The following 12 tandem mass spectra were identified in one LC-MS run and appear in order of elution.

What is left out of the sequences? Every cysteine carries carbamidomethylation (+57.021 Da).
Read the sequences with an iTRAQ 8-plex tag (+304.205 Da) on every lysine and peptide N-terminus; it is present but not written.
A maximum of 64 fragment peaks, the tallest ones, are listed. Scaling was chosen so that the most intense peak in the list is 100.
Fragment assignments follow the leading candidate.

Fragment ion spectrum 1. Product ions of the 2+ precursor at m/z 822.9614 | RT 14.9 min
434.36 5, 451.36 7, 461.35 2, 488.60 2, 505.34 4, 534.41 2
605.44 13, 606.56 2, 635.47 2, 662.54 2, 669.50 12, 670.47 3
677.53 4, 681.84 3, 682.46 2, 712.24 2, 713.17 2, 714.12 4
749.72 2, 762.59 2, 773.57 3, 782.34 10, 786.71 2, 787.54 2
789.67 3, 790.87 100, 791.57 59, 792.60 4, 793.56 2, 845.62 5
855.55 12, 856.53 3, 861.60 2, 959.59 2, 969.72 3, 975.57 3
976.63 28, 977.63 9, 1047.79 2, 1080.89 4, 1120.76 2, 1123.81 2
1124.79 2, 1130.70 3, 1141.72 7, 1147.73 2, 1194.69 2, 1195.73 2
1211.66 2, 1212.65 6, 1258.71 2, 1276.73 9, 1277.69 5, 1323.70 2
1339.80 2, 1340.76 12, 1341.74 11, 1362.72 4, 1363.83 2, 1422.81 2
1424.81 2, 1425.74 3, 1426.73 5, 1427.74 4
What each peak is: 434.36 = y1-NH3; 451.36 = y1; 461.35 = b1; 669.50 = y3; 670.47 = y3 iso1; 773.57 = b4-NH3; 855.55 = y5; 856.53 = y5 iso1; 861.60 = b5; 959.59 = b6-NH3; 976.63 = b6; 977.63 = b6 iso1; 1194.69 = b8
ID: RLTDADAM(+15.99)K
Match probability: 0.98

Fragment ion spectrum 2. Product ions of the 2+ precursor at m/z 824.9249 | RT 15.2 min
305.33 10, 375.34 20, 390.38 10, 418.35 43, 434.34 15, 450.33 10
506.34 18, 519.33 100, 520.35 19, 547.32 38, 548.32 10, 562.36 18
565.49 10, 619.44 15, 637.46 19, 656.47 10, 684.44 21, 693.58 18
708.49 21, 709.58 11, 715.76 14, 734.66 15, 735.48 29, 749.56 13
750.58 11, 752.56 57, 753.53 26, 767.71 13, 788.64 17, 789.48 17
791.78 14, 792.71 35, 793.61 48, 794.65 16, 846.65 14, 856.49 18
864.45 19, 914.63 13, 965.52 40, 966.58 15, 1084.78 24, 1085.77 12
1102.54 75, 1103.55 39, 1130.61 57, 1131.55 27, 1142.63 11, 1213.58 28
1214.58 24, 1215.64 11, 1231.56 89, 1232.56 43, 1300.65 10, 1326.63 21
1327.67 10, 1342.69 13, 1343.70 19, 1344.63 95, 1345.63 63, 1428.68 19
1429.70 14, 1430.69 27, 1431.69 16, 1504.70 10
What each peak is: 390.38 = a1; 418.35 = b1; 519.33 = y5; 520.35 = y5 iso1; 547.32 = b2; 548.32 = b2 iso1; 656.47 = a3; 684.44 = b3; 735.48 = y7; 864.45 = y8; 914.63 = b5; 965.52 = y9; 966.58 = y9 iso1; 1102.54 = y10; 1103.55 = y10 iso1; 1130.61 = b7; 1131.55 = b7 iso1; 1213.58 = y11-H2O; 1231.56 = y11; 1232.56 = y11 iso1; 1300.65 = b9
ID: IEHTETDAVSSR
Match probability: 0.99

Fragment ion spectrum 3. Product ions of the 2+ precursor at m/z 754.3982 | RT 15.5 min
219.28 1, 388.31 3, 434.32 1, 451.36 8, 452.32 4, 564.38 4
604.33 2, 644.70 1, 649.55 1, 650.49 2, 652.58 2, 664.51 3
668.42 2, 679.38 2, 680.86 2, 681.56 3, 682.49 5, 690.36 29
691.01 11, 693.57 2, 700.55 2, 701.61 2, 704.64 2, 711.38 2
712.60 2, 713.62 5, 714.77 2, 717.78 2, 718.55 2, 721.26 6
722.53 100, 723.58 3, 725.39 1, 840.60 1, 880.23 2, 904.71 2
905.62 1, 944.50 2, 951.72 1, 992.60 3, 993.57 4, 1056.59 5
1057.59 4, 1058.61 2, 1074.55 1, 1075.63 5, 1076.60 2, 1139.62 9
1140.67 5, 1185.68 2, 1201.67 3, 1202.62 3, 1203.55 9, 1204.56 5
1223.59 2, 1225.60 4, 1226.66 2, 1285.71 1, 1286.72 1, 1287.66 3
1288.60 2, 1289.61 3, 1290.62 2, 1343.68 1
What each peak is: 451.36 = y1; 452.32 = b1; 564.38 = y2; 1056.59 = y6
ID: M(+15.99)SEM(+15.99)ELK
Match probability: 0.90

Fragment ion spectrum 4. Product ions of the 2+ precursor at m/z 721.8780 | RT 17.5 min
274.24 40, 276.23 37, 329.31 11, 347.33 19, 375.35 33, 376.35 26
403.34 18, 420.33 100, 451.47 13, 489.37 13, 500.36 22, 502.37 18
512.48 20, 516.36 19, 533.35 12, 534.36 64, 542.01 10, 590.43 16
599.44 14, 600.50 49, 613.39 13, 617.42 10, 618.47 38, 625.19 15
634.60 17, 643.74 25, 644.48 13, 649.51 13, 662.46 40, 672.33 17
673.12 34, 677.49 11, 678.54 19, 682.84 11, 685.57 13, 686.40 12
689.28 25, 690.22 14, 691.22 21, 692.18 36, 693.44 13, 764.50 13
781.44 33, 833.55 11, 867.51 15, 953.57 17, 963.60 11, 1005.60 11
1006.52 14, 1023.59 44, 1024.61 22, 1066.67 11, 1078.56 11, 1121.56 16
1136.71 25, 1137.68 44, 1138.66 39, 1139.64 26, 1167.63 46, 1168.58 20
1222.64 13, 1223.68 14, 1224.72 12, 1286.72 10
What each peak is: 276.23 = y2; 420.33 = b1; 512.48 = y8 2+; 533.35 = b2; 644.48 = b3-H2O; 662.46 = b3; 781.44 = y6; 1005.60 = y8-H2O; 1006.52 = y8-NH3; 1023.59 = y8; 1024.61 = y8 iso1; 1167.63 = b7; 1168.58 = b7 iso1
ID: DLEGYRETR
Match probability: 0.90

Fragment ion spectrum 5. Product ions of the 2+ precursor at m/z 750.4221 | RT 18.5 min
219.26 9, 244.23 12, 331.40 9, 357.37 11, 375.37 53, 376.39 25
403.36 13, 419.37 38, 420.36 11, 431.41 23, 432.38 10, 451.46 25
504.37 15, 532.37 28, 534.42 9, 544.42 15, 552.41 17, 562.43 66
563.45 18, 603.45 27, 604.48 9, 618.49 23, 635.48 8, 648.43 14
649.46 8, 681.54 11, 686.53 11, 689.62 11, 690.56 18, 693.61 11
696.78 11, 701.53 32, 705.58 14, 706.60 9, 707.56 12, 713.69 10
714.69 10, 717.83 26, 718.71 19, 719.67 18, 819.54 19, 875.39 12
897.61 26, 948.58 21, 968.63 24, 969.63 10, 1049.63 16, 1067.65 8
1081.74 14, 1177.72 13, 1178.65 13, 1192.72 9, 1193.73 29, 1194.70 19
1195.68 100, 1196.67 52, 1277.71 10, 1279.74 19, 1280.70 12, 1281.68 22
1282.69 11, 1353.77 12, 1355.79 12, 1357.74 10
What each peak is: 419.37 = b1; 420.36 = b1 iso1; 451.46 = y1; 504.37 = a2; 532.37 = b2; 534.42 = y2-H2O; 552.41 = y2; 603.45 = b3; 604.48 = b3 iso1; 681.54 = y3; 690.56 = b4; 819.54 = b5; 897.61 = y5; 948.58 = b6; 968.63 = y6; 969.63 = y6 iso1; 1049.63 = b7; 1081.74 = y7
ID: NLASEETK
Match probability: 0.90

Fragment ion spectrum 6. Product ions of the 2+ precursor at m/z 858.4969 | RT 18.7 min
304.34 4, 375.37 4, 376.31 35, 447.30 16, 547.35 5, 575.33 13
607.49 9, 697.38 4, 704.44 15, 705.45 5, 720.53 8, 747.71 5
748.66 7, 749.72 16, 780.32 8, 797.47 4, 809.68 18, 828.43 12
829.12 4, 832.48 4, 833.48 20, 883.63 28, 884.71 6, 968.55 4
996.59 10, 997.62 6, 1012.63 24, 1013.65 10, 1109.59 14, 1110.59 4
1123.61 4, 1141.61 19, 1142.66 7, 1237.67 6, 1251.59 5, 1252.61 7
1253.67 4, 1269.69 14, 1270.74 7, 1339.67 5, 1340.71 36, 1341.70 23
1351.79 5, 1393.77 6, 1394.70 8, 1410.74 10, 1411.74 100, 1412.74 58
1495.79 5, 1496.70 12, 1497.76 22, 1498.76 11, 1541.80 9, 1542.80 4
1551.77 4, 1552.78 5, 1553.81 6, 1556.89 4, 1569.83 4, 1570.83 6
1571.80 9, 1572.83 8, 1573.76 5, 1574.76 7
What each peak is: 376.31 = b1; 447.30 = b2; 547.35 = a3; 575.33 = b3; 607.49 = y2; 704.44 = b4; 705.45 = b4 iso1; 720.53 = y3; 833.48 = b5; 883.63 = y4; 884.71 = y4 iso1; 968.55 = a6; 996.59 = b6; 997.62 = b6 iso1; 1012.63 = y5; 1013.65 = y5 iso1; 1109.59 = b7; 1110.59 = b7 iso1; 1123.61 = y6-H2O; 1141.61 = y6; 1142.66 = y6 iso1; 1252.61 = y7-NH3; 1253.67 = y7-NH3 iso1; 1269.69 = y7; 1270.74 = y7 iso1; 1340.71 = y8; 1341.70 = y8 iso1; 1541.80 = b8; 1542.80 = b8 iso1
ID: AAQEEYIKR
Match probability: 0.99

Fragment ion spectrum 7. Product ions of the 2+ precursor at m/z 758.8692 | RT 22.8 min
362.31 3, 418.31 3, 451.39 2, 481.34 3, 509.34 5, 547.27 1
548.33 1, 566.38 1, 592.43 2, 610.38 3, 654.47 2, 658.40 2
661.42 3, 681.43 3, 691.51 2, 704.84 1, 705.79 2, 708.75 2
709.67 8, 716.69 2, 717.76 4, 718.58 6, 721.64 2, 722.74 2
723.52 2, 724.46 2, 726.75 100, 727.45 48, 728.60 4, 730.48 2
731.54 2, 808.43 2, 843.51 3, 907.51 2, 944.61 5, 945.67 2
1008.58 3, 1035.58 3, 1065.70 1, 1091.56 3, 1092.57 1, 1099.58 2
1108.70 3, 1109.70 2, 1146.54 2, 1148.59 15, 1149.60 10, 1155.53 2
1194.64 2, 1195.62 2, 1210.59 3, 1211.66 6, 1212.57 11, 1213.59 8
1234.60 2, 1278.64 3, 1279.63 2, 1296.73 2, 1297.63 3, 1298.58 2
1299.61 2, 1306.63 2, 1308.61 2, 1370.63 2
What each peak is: 362.31 = b1; 418.31 = y3; 481.34 = a2; 509.34 = b2; 592.43 = b3-H2O; 610.38 = b3; 661.42 = y5; 681.43 = a4; 709.67 = b4; 907.51 = y7; 1008.58 = y8
ID: GFTVM(+15.99)NENER
Match probability: 0.90

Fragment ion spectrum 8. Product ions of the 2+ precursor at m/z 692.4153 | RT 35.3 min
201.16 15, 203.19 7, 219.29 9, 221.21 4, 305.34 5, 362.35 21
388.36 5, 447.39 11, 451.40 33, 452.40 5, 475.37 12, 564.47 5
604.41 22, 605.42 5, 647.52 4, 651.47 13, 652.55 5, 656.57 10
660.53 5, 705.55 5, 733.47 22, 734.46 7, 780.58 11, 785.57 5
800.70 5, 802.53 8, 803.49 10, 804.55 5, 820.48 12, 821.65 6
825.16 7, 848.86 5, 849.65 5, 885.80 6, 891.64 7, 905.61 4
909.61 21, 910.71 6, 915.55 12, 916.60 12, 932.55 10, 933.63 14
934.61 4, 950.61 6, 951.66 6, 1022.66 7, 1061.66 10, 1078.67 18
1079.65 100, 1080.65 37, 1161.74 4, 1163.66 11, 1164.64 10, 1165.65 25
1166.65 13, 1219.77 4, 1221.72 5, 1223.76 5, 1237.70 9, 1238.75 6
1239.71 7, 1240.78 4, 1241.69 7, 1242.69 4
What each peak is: 362.35 = b1; 447.39 = a2; 451.40 = y1; 452.40 = y1 iso1; 475.37 = b2; 564.47 = y2; 604.41 = b3; 605.42 = b3 iso1; 651.47 = y3; 652.55 = y3 iso1; 705.55 = a4; 733.47 = b4; 734.46 = b4 iso1; 780.58 = y4; 802.53 = b5-H2O; 820.48 = b5; 821.65 = b5 iso1; 891.64 = y5-H2O; 905.61 = a6; 909.61 = y5; 910.71 = y5 iso1; 915.55 = b6-H2O; 933.63 = b6; 934.61 = b6 iso1; 1022.66 = y6
ID: GIEESLK
Match probability: 0.99

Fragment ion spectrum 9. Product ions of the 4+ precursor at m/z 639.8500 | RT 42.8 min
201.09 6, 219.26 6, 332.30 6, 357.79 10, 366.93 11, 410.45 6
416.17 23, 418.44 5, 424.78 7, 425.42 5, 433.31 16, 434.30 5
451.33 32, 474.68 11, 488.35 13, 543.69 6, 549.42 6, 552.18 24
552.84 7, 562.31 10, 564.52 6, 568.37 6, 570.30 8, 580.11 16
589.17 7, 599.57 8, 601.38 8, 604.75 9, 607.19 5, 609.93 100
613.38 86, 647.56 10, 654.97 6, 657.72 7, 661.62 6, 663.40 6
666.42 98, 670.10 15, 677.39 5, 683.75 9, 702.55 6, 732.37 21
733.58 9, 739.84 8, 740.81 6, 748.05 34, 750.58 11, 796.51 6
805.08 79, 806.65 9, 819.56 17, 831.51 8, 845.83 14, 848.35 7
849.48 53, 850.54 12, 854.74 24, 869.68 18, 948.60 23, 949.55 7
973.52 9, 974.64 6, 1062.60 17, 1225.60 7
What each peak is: 410.45 = y5 2+; 433.31 = b1; 451.33 = y1; 488.35 = y6 2+; 562.31 = b2; 570.30 = y12 3+; 609.93 = y8 2+; 613.38 = b8 2+; 663.40 = b3; 666.42 = y9 2+; 670.10 = b9 2+; 732.37 = b4-H2O; 748.05 = y10 2+; 805.08 = y11 2+; 819.56 = y5; 831.51 = b5-H2O; 849.48 = b5; 850.54 = b5 iso1; 854.74 = y12 2+; 869.68 = b12 2+; 948.60 = b6; 949.55 = b6 iso1; 1062.60 = b7 or y16 2+; 1225.60 = b8
ID: QETSVVNYIDQRPAAEK
Match probability: 0.99

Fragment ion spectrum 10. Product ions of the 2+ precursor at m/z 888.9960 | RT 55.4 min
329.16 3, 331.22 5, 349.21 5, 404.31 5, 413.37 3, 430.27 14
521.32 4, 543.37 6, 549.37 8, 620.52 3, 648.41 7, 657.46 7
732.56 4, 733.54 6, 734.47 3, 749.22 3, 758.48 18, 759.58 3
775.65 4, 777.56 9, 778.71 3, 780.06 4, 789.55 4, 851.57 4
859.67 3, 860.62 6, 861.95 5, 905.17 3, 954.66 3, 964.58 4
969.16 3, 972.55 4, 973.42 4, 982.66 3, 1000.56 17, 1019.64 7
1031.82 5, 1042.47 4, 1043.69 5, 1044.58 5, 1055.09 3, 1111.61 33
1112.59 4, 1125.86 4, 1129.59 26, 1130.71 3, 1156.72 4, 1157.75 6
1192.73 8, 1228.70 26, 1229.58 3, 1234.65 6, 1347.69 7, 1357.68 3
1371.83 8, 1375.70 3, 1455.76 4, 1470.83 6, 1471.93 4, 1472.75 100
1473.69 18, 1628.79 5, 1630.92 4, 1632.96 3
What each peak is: 430.27 = y4; 521.32 = a2; 543.37 = y5; 549.37 = b2; 620.52 = a3; 648.41 = b3; 657.46 = y6; 758.48 = y7; 777.56 = b4; 778.71 = b4 iso1; 982.66 = y9-H2O; 1000.56 = y9; 1019.64 = b6; 1111.61 = y10-H2O; 1129.59 = y10; 1130.71 = y10 iso1; 1228.70 = y11; 1229.58 = y11 iso1; 1234.65 = b8; 1347.69 = b9; 1357.68 = y12-H2O; 1375.70 = y12
ID: PFVELETNLPASR
Match probability: 0.99

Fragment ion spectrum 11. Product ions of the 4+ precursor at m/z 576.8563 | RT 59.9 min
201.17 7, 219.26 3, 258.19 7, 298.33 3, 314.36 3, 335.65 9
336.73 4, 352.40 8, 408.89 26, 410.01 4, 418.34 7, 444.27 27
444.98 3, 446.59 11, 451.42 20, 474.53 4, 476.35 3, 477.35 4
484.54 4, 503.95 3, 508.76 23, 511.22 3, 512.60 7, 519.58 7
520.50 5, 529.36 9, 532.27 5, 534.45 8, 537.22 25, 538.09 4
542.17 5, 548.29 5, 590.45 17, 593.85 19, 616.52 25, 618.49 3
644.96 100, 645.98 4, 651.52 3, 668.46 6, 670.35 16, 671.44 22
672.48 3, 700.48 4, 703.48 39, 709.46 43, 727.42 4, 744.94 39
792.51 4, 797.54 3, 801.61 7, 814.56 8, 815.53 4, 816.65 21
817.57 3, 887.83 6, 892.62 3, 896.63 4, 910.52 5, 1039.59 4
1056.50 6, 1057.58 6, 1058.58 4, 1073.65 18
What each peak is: 352.40 = b4 2+; 408.89 = b5 2+; 451.42 = y1; 537.22 = b8 2+; 590.45 = b3; 593.85 = b9 2+; 616.52 = y8 2+; 644.96 = y9 2+; 703.48 = b4; 709.46 = y10 2+; 744.94 = y11 2+; 801.61 = y12 2+; 816.65 = b5; 817.57 = b5 iso1; 892.62 = y5; 1073.65 = b8
ID: TIAIIAEGIPEALTRK
Match probability: 0.90
Lower-ranked matches: TLAIIAEGIPEALTRK (prob. 0.05)
The sequence fits with Ile and with Leu.

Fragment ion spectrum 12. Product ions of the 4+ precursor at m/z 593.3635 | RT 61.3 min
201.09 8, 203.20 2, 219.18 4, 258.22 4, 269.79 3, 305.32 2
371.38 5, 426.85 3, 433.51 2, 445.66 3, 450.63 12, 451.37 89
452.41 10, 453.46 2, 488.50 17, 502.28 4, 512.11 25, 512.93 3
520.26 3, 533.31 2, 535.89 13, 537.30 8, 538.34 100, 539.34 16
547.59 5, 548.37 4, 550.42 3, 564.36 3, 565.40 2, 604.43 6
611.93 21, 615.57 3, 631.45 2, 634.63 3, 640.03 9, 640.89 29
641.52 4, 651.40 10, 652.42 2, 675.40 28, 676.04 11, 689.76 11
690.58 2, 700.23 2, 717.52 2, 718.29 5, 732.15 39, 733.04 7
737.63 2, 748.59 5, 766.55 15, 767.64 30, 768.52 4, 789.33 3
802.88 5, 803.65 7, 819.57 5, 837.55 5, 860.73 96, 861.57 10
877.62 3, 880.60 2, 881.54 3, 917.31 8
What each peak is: 451.37 = y1; 452.41 = y1 iso1; 538.34 = y2; 539.34 = y2 iso1; 640.03 = b6 2+; 651.40 = y3; 652.42 = y3 iso1; 675.40 = b7 2+; 732.15 = b8 2+; 766.55 = y4; 767.64 = b9 2+; 837.55 = y5; 860.73 = b11 2+
ID: EKDILAAIAADLSK
Match probability: 0.99

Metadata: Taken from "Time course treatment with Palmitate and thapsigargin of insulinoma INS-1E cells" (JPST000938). Sample origin: Rattus rattus. Experimental condition: material: INS-1E insulinoma cells; strain: INS-1E. The peptides result from digestion with trypsin. The instrument in this experiment was LTQ Orbitrap Velos; ions were fragmented by CID. Low-resolution MS/MS; allow 0.5 m/z on fragment masses.